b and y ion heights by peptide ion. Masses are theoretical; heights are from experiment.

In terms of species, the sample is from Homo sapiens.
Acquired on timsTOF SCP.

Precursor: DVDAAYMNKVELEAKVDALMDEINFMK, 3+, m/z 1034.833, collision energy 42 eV
425.2217 (820) y3, 635.2672 (221) b6, 766.3076 (946) b7, 781.3913 (957) y6, 888.9455 (957) b16^2
896.4182 (273) y7, 933.9706 (999) y16^2, 1211.5798 (883) y10, 1326.6068 (515) y11, 1553.7703 (95) y13

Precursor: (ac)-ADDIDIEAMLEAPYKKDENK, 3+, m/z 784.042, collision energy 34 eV
229.0819 (243) b2, 344.1089 (769) b3, 390.1983 (389) y3, 457.1929 (212) b4, 505.2253 (429) y4
511.2693 (80) y8^2, 572.2198 (327) b5, 611.3091 (999) y10^2, 633.3203 (279) y5, 685.3039 (354) b6
733.3714 (654) y12^2, 761.4152 (323) y6, 768.8900 (296) y13^2, 814.3465 (420) b7, 833.4113 (725) y14^2
885.3836 (354) b8, 889.9533 (570) y15^2, 924.4785 (336) y7, 947.4667 (804) y16^2, 1004.0088 (495) y17^2
1021.5313 (447) y8, 1045.4854 (380) b18^2, 1221.6110 (88) y10, 1334.6951 (84) y11

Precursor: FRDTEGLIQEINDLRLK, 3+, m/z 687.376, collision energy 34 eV
260.1969 (357) y2, 410.2034 (632) b7^2, 416.2980 (507) y3, 436.2716 (999) y7^2, 466.7455 (735) b8^2
500.7929 (549) y8^2, 520.2514 (300) b4, 529.3820 (704) y4, 530.7747 (342) b9^2, 564.8222 (424) y9^2
595.2960 (300) b10^2, 644.4090 (316) y5, 649.2940 (238) b5, 706.3155 (310) b6, 758.4519 (678) y6
766.3730 (430) b13^2, 819.3995 (274) b7, 871.5359 (559) y7, 878.9756 (487) y15^2, 900.9656 (502) b15^2
932.4836 (186) b8, 957.5076 (461) b16^2, 1000.5786 (450) y8, 1128.6372 (233) y9, 1189.5848 (47) b10